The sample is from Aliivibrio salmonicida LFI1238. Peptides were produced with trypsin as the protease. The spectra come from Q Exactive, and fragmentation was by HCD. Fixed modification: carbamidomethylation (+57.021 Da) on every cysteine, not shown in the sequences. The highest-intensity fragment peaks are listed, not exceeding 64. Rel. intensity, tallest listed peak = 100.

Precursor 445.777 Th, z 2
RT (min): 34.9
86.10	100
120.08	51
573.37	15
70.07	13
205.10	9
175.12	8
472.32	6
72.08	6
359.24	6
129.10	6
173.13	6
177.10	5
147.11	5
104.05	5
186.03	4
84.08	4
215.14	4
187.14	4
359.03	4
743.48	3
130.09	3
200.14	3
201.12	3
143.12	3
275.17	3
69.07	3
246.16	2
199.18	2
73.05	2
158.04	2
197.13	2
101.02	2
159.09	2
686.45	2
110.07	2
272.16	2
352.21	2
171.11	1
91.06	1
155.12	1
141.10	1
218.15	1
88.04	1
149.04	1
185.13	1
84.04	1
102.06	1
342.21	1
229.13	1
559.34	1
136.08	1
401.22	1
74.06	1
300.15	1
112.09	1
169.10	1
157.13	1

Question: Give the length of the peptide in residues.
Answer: Length: 8 residues.

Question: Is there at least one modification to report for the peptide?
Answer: No.

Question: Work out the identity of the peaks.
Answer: y1 +R 175.12; y2 +A 246.16; y3 +I 359.24; y4 +I 472.32; y5 +T 573.37; y6 +I 686.45; y7 +G 743.48; b2 +FG 205.10; y2-NH3 229.13; y3-NH3 342.21; b4-H2O 401.22; a2 177.10; internal GI-CO 143.12; internal IA-CO 157.13; internal GI 171.11; internal IA 185.13; internal IT-CO 187.14; internal IT-H2O 197.13; internal IT 215.14; internal GIT 272.16; Imm-T 74.06; Imm-L/I 86.10; Imm-R-NH3 112.09; Imm-F 120.08

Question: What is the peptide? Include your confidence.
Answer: FGITIIAR (prob. 0.99)

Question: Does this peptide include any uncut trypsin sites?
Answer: No, none.

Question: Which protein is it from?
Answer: Sulfur carrier protein FdhD (fdhD, B6EKW0), residues 249 to 256.

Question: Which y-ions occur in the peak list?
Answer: y1, y2, y3, y4, y5, y6 and y7.